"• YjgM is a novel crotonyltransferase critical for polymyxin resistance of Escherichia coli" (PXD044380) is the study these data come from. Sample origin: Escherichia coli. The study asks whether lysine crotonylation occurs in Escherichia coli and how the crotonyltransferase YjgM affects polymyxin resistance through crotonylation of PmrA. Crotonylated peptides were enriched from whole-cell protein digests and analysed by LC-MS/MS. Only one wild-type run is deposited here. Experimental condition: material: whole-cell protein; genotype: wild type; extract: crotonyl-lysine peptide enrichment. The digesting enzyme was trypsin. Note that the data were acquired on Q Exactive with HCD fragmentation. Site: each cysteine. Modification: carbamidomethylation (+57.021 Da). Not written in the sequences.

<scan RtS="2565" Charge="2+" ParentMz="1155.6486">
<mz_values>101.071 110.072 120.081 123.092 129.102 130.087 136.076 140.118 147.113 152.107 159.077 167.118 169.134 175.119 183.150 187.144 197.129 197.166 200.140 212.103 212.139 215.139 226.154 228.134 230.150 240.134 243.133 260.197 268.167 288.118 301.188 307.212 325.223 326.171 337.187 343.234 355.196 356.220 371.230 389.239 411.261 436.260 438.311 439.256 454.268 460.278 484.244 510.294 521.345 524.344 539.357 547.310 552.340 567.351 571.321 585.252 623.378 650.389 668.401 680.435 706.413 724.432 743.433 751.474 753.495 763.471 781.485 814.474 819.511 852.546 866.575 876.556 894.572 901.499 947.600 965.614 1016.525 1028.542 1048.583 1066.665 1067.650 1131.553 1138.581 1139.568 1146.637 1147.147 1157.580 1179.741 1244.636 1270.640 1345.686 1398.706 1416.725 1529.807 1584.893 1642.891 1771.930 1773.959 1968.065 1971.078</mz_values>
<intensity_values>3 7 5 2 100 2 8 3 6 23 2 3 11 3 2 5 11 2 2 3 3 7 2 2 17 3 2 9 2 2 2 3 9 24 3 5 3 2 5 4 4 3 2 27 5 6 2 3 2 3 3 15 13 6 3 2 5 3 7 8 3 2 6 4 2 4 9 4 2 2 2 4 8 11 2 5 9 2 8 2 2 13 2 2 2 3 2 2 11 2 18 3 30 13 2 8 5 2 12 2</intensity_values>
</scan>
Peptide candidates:
#1 LTKPVELIATLDDSAK[Crotonyl]SAEIK | confident
Mods: crotonylation on K16 | Molecular formula: C103H176N24O35 | Calculated monoisotopic mass: 2309.2730 Da | Precursor mass error: +4.2 ppm | Bonds covered: 18 of 20 | Observed mass: 2309.283 Da | Residues whose order the peaks leave open: L1-T2, P4-V5
Matched peaks: 129.102 y(1)-H2O, 1416.725 y(13), 439.256 int(PVEL), 326.171 int(PVE), 1345.686 y(12), 230.150 int(TK), 547.310 y(5), 1529.807 y(14), 1131.553 y(10), 552.340 int(PVELI), 1968.065 y(18), 197.129 b(2)-H2O, 901.499 y(8), 1244.636 y(11), 1016.525 y(9), 781.485 b(7), 325.223 b(3)-H2O, 260.197 y(2), 1642.891 y(15), 1048.583 y(19) 2+, 894.572 b(8), 215.139 b(2), 668.401 b(6), 743.433 y(6), 460.278 y(4), 147.113 y(1), 1771.930 y(16), 623.378 int(PVELIA), 343.234 b(3), 965.614 b(9), 187.144 a(2), 371.230 y(3)-H2O, 454.268 int(KPVE), 389.239 y(3), 814.474 y(7), 763.471 b(7)-H2O, 876.556 b(8)-H2O, 539.357 b(5), 1147.147 precursor-NH3 2+, 1398.706 y(13)-H2O, 650.389 b(6)-H2O, 212.139 int(TK-H2O), 355.196 int(SAK[Crotonyl]), 337.187 int(SAK[Crotonyl]-H2O), 243.133 int(EL), 1066.665 b(10), 288.118 int(SAE), 226.154 int(KP), 866.575 a(8), 130.087 y(1)-NH3, 521.345 b(5)-H2O, 1146.637 precursor-H2O 2+, 356.220 int(ELI), 484.244 int(K[Crotonyl]SAE), 947.600 b(9)-H2O, 159.077 int(SA), 268.167 int(AK[Crotonyl]), 1179.741 b(11)